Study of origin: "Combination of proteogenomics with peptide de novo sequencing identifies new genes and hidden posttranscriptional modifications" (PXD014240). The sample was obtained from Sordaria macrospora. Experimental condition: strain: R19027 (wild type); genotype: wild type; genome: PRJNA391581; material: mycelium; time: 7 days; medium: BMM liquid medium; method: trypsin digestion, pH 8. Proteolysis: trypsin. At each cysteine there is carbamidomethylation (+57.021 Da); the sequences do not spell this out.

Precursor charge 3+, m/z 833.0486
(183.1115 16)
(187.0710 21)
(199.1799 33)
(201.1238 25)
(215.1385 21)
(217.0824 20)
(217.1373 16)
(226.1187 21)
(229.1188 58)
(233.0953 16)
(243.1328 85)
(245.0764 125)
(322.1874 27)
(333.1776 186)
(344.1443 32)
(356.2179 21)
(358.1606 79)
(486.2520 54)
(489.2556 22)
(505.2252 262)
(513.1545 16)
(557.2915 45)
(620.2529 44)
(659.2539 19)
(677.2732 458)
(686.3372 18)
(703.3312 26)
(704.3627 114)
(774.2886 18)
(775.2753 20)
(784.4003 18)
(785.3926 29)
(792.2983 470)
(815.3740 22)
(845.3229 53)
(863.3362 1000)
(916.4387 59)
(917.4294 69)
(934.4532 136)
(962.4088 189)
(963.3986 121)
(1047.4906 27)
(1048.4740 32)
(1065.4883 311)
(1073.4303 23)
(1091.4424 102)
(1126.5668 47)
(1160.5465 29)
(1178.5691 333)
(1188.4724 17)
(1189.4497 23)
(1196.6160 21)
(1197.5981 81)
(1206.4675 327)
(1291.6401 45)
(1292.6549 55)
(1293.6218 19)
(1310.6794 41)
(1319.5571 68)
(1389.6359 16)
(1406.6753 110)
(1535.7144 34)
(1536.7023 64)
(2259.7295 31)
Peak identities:
187.0710	int. AD
201.1238	int. LD-CO
215.1385	int. LE-CO
217.0824	int. DE-CO
226.1187	b2-H2O
229.1188	int. LD
233.0953	int. TM
243.1328	int. LE
245.0764	int. DE
333.1776	y3
344.1443	int. DEV
358.1606	int. LDE
486.2520	b4
505.2252	y5
557.2915	b5
620.2529	y6
659.2539	y7-H2O
677.2732	y7
686.3372	b6-H2O
704.3627	b6
774.2886	y8-H2O
775.2753	y8-NH3
792.2983	y8
845.3229	y9-H2O
863.3362	y9
916.4387	b8-H2O
917.4294	b8-NH3
934.4532	b8
962.4088	y10
1047.4906	b9-H2O
1048.4740	b9-NH3
1065.4883	b9
1073.4303	y11-H2O
1091.4424	y11
1160.5465	b10-H2O
1178.5691	b10
1188.4724	y12-H2O
1189.4497	y12-NH3
1206.4675	y12
1291.6401	b11
1319.5571	y13
1389.6359	b12-NH3
1406.6753	b12
1535.7144	b13
Possible peptides:
1) DKLEAFETMLLDEVADGDGDGEK - 98%
Molecular formula: C105H165N25O43S
Theoretical neutral mass: 2496.1214 Da
Mass error: +1.0 ppm
Backbone bonds with an ion: 15 of 22
Stretches of unproven order: D1-E4, E7-T8, G19-D20, G21-K23